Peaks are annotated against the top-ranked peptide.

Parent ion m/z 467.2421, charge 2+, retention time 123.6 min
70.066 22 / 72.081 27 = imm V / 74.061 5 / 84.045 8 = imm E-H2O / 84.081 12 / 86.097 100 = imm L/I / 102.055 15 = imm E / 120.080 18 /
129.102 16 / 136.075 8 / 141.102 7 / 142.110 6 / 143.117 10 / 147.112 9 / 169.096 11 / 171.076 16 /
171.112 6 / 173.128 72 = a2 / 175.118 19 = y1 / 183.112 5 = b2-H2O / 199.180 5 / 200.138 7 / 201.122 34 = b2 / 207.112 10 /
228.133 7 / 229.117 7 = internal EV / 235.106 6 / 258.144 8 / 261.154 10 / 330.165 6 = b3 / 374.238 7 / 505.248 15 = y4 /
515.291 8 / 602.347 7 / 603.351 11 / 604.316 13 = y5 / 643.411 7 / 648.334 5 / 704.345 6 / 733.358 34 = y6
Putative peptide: SIEVSGWR (0.98)
Modifications: none; Formula: C41H64N12O13; Theoretical neutral mass: 932.4716 Da; Cleavages seen: 4 of 7; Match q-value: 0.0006; Neutral mass: 932.470 Da; Residues whose order the peaks leave open: S1-I2, S5-W7

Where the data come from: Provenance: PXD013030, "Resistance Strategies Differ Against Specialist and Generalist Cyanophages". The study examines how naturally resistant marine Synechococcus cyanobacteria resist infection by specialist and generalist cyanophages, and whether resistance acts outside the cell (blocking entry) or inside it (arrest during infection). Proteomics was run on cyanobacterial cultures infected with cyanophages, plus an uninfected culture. Sample details: organism: Synechococcus; treatment: cyanophage infection. Protein digestion was performed with trypsin. Data were collected with HCD fragmentation on Q Exactive.